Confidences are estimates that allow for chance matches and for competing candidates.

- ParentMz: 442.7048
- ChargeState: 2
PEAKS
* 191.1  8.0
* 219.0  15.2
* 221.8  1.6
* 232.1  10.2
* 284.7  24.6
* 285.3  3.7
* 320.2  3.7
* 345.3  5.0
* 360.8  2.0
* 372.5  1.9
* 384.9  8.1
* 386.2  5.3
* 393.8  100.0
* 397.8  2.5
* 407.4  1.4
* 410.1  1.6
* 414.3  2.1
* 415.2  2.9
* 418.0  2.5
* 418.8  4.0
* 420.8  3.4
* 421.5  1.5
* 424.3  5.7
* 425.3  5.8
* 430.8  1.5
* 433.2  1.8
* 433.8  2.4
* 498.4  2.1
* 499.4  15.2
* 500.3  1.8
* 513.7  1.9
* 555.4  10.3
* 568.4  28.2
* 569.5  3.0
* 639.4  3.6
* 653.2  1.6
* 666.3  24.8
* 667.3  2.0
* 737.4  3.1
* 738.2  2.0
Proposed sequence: FAS[+79.9663]GPLGR
Confidence in the match: 99%
Not ruled out: none
PTMs: phosphorylation on S3; Chemical formula: C36H58N11O13P; Calculated monoisotopic mass: 883.3953 Da; Error: -0.3 ppm; Bonds covered: 4 of 7; Measured neutral mass: 883.395 Da; Stretches of unproven order: G4-L6, G7-R8
Peaks accounted for: {"393.8": "parent-H3PO4²⁺", "568.4": "y6-H3PO4", "666.3": "y6", "284.7": "y6-H3PO4²⁺", "499.4": "y5", "219.0": "b2", "555.4": "b6-H3PO4", "232.1": "y2", "191.1": "a2", "424.3": "y4-H2O", "386.2": "b3", "320.2": "y7-H3PO4²⁺", "639.4": "y7-H3PO4", "737.4": "y7", "569.5": "y6-H3PO4 13C", "415.2": "a4", "433.8": "parent-H2O²⁺", "667.3": "y6 13C", "500.3": "y5 13C"}

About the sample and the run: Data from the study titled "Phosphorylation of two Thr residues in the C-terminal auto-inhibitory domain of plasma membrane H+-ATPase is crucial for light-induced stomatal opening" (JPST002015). Sampled organism(s): Arabidopsis thaliana. Recorded for this sample: material: guard cell protoplasts; extract: phosphopeptides (HAMMOC enrichment). Protein digestion was performed with trypsin. The instrument was LTQ Orbitrap. The fragment scans are low resolution (about ±0.5 m/z).